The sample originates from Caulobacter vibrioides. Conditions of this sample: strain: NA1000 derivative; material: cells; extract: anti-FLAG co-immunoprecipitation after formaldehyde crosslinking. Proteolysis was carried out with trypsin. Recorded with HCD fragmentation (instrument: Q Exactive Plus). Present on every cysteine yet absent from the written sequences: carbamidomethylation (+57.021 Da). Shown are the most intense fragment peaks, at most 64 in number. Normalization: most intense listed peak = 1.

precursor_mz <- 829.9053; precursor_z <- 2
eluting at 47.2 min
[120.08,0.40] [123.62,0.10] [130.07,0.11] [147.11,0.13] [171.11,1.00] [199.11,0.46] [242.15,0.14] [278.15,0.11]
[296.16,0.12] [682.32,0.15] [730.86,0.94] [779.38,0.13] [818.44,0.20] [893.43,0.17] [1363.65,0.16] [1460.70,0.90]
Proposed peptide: TPPPWMMNASGAASLK (strong)
PTMs: none; Chemical formula: C73H115N19O21S2; Calculated monoisotopic mass: 1657.7956 Da; Error: +0.2 ppm; Intensity explained: 82%; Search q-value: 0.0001; Source protein: Glucan 1,4-beta-glucosidase (celD, A0A0H3C9L1); Location: 670-685; Residues whose order the peaks leave open: P4-M7, N8-L15
Peak labels:
ion	m/z
y1	147.11
a2	171.11
b2	199.11
b3-H2O	278.15
b3	296.16
y13++	682.32
y14++	730.86
y15++	779.38
y9	818.44
y13	1363.65
y14	1460.70